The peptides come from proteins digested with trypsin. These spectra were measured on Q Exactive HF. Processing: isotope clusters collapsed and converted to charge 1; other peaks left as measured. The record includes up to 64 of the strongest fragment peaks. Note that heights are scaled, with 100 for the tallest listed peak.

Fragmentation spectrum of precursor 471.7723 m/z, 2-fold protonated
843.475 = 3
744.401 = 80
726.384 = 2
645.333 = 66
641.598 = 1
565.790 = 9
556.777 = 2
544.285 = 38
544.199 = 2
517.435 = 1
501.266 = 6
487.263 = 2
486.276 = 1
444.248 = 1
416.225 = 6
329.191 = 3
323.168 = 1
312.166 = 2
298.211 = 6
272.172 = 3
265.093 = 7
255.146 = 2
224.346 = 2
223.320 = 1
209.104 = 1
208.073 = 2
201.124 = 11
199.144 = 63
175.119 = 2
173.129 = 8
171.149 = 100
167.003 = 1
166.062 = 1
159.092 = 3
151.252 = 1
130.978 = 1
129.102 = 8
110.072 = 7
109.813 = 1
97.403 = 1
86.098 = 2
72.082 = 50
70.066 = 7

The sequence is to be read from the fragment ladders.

The neutral mass of the precursor (m/z 471.7723, 2+) is 941.530 Da.

y series, C-terminal residue first, counted from water plus a proton (19.018):
y1 175.119: +156.101 = R
y2 272.172: +97.053 = P
y3 329.191: +57.019 = G
y4 416.225: +87.034 = S
y5 487.263: +71.038 = A
y6 544.285: +57.022 = G
y7 645.333: +101.048 = T
y8 744.401: +99.068 = V
y9 843.475: +99.074 = V
Between the last y ion and the whole peptide (MH+): 99.06 = V

The b-ion series, read from the N-terminus, with a start of 1.007 (one proton):
b2 199.144: +198.137 = maybe V + V
b3 298.211: +99.067 = V

Result: VVVTGASGPR, 941.529 Da (calculated).

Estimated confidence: 99%
Annotation: 171.15 a2+, 744.40 y8+, 645.33 y7+, 199.14 b2+, 72.08 imm. V, 544.29 y6+, 201.12 int. VT, 173.13 int. VT-CO, 70.07 imm. P, 416.23 y4+, 298.21 b3+, 843.48 y9+, 329.19 y3+, 272.17 y2+, 487.26 y5+, 726.38 y8-H2O+, 175.12 y1+, 255.15 y2-NH3+, 312.17 y3-NH3+, 323.17 y7++